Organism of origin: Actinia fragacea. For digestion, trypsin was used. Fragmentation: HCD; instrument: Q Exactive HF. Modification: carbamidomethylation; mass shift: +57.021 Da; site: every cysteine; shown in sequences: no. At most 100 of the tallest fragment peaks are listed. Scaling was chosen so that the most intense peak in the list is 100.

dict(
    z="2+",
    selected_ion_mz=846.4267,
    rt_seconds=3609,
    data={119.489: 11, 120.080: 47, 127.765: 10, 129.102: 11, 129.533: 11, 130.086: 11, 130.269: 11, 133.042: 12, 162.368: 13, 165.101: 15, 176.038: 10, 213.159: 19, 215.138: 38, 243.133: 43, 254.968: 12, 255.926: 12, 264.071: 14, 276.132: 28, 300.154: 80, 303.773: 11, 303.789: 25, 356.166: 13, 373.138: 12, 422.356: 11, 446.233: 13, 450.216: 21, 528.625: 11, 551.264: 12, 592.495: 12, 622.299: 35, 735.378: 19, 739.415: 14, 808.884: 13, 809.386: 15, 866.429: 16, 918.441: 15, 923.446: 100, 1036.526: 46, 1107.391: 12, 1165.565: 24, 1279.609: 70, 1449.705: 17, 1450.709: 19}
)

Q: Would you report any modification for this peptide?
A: No, none to report.

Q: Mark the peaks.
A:
y4: 450.216
y5 +T: 551.264
y6 +A: 622.299
y7 +L: 735.378
y8 +M: 866.429
y9 +G: 923.446
y10 +L: 1036.526
y11 +E: 1165.565
y12 +N: 1279.609
y14 +GI: 1449.705
b2 +IE: 243.133
b3 +G: 300.154
y1-H2O: 129.102
y1-NH3: 130.086
b8-NH3: 809.386
a2: 215.138
y14 isotope: 1450.709

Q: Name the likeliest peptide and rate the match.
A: IEGINELGMLATSTDK [confident, 99%]

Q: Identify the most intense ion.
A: The signal at m/z 923.446 is annotated y9: the last 9 residues (GMLATSTDK), charge 1+.

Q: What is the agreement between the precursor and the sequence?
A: Theory gives m/z 846.4297; the error is then -3.5 ppm.